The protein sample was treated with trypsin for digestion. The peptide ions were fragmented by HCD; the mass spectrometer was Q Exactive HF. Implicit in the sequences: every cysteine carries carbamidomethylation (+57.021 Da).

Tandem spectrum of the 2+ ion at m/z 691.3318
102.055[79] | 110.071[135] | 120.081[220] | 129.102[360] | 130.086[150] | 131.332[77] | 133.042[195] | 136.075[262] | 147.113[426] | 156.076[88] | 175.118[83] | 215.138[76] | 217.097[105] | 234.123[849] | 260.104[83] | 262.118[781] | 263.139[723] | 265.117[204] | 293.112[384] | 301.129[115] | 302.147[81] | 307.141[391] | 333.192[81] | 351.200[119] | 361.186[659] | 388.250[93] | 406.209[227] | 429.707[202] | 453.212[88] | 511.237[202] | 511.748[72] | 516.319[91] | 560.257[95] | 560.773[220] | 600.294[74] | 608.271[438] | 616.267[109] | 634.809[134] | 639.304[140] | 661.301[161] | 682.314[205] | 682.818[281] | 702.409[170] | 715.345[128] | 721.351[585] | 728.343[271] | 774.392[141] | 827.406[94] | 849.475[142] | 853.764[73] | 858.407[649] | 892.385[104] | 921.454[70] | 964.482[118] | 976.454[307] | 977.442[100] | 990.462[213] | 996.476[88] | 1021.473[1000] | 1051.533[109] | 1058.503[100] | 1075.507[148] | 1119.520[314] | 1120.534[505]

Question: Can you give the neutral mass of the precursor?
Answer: M = (m/z − 1.00728) × 2 = 1380.649 Da.

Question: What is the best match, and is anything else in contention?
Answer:
#1 NFVYHLSDVCK - 99%

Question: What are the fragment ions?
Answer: 110.071 is H immonium, 120.081 is F immonium, 129.102 is y1-H2O, 130.086 is y1-NH3, 133.042 is C(cam) immonium, 136.075 is Y immonium, 147.113 is y1, 234.123 is a2, 260.104 is internal VC, 262.118 is b2, 263.139 is internal VY, 301.129 is internal YH, 307.141 is y2, 333.192 is a3, 361.186 is b3, 406.209 is y3, 429.707 is y7^2+, 511.237 is y8^2+, 560.773 is y9^2+, 608.271 is y5, 661.301 is b5, 682.314 is prec-H2O^2+, 682.818 is prec-NH3^2+, 721.351 is y6, 774.392 is b6, 858.407 is y7, 976.454 is b8, 1021.473 is y8, 1058.503 is b9-NH3, 1075.507 is b9, 1120.534 is y9

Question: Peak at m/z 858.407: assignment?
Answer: Identity of m/z 858.407: y7 - the last 7 residues (HLSDVCK), charge 1+.

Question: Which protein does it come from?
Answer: Immunoglobulin J chain (Jchain, P01592, Mus musculus), residues 81 to 91.

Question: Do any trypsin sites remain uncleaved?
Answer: Missed sites: 0.